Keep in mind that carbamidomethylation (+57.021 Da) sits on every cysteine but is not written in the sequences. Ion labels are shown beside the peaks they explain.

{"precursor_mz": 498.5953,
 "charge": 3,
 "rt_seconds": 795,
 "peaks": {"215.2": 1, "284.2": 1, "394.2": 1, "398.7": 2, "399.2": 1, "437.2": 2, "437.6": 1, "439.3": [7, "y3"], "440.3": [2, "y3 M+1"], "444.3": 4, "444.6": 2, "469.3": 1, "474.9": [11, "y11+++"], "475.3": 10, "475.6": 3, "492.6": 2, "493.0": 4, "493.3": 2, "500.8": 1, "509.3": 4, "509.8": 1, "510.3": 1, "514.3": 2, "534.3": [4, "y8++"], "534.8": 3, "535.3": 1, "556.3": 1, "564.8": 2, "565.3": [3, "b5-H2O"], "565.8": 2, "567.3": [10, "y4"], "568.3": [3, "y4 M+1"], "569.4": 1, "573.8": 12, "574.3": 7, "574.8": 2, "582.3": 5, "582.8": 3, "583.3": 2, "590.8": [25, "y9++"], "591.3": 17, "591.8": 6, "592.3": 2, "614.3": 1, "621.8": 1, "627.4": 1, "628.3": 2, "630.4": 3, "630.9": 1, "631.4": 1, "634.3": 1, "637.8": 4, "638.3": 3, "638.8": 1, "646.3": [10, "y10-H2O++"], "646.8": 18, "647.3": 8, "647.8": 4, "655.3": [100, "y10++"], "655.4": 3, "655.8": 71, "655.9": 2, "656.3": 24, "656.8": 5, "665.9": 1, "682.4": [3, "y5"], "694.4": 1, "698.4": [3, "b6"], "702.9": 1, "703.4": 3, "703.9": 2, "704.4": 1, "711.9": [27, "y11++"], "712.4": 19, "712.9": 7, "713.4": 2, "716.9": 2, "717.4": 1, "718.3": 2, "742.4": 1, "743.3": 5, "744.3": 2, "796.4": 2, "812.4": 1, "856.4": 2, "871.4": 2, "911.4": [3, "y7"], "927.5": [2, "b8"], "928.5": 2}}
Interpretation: ALELRDNDKTRY, probability 99%
Mods: none
Elemental formula: C63H104N20O22
Calculated mass: 1492.7634 Da
Error: +0.4 ppm
Matched intensity: 40%
Cleavages seen: 9 of 11
From protein: Alpha-enolase (ENO1, P06733)
Taxon: Homo sapiens
Measured neutral mass: 1492.764 Da
Order taken from the database: T10-Y12

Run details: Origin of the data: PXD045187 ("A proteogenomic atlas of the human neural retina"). Species sampled: Homo sapiens. Sample details: material: neural retina; clinical group: healthy (no visual impairment). Digested with chymotrypsin. Analysis was carried out on timsTOF Pro 2. Fragment tolerance: 0.5 m/z.